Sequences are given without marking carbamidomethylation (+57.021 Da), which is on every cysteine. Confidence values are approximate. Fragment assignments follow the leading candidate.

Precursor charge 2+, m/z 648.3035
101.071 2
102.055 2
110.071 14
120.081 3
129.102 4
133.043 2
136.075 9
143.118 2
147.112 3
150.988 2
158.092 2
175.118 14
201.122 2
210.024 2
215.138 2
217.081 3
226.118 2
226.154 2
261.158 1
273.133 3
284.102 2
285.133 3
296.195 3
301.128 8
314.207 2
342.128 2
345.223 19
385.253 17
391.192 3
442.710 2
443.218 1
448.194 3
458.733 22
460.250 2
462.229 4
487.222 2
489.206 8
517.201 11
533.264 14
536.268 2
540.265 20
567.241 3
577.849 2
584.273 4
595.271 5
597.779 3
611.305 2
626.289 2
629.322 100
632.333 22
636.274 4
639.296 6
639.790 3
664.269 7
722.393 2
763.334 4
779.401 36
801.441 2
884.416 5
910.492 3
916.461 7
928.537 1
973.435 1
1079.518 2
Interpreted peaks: 102.055 is imm E, 110.071 is imm H, 120.081 is imm F, 136.075 is imm Y, 158.092 is y1-NH3, 175.118 is y1, 217.081 is b2, 273.133 is int. YH-CO, 285.133 is int. HF, 301.128 is int. YH, 391.192 is y3, 448.194 is int. YHF, 458.733 is y8²⁺, 462.229 is y4, 489.206 is a4, 517.201 is b4, 533.264 is y5, 540.265 is y9²⁺, 597.779 is y10²⁺, 632.333 is y6, 636.274 is a5, 639.296 is precursor-H2O²⁺, 639.790 is precursor-NH3²⁺, 664.269 is b5, 763.334 is b6, 779.401 is y7, 916.461 is y8, 1079.518 is y9
Sequences that fit: {"TDYHFVAASER": "99%"}
Monoisotopic mass: 1294.5942 Da; Matched intensity: 53%

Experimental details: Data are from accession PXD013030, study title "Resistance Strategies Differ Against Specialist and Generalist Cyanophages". The sample: organism: Synechococcus; treatment: cyanophage infection. Protease: trypsin. MS instrument: Q Exactive | fragmentation: HCD.